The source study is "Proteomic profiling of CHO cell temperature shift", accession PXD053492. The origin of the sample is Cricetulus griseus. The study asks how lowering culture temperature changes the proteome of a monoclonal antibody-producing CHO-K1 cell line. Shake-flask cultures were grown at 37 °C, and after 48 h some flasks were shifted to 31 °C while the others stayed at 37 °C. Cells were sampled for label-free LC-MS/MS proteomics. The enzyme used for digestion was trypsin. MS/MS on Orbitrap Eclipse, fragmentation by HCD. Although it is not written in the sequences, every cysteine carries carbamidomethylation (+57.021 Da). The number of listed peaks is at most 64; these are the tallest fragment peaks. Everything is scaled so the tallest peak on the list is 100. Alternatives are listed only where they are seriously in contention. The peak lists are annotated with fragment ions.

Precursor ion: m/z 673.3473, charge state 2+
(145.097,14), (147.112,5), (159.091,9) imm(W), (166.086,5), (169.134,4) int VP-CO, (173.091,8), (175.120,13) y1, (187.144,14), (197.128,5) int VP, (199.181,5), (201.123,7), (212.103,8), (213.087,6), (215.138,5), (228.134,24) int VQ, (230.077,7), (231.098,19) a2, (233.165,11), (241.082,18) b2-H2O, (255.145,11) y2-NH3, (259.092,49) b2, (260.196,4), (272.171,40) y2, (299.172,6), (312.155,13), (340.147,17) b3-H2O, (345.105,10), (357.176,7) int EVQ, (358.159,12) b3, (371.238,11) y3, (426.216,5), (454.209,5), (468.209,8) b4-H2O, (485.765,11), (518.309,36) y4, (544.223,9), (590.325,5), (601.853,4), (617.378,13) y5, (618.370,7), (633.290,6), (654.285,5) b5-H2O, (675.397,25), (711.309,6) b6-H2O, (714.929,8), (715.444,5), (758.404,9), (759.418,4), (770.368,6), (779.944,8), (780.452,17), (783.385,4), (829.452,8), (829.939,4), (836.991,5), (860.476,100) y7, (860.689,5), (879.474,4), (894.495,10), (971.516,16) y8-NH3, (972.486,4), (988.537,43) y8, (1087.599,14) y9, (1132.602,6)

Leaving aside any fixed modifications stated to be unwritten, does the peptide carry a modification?
No, there is none to report.

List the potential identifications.
EEVQWGVFVPR - firm, 99%